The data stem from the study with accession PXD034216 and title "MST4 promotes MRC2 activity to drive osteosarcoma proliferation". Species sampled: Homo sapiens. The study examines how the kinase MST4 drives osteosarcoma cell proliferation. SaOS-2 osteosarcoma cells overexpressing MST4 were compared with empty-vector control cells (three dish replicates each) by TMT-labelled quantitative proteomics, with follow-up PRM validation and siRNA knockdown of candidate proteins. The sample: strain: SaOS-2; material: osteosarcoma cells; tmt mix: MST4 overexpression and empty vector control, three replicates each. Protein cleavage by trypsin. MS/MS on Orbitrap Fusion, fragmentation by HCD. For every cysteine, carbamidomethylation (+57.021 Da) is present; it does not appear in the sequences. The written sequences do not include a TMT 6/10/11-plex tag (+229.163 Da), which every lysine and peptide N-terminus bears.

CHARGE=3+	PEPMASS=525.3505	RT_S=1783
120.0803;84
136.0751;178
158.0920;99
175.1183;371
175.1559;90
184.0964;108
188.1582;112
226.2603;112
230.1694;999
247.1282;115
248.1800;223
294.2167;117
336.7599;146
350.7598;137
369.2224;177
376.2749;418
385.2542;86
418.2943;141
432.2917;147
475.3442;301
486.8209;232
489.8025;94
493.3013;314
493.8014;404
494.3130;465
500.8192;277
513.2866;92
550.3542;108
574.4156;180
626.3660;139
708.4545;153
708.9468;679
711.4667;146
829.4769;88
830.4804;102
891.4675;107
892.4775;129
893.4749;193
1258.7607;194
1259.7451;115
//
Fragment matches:
- 230.1694: tag ion
- 494.3130: y6^2
- 376.2749: y1
- 475.3442: y2
- 500.8192: b4^2
- 574.4156: y3
- 136.0751: imm Y
- 432.2917: b3^2
- 711.4667: y4
- 350.7598: b2^2
- 294.2167: b1^2
- 550.3542: b5^2
Best candidate: KLYHVVK 99%
Error: -1.7 ppm | Matched intensity: 41% | Protein: Protein-arginine deiminase type-2 (PADI2, Q9Y2J8) | Position in protein: 234-240 | Stretches of unproven order: none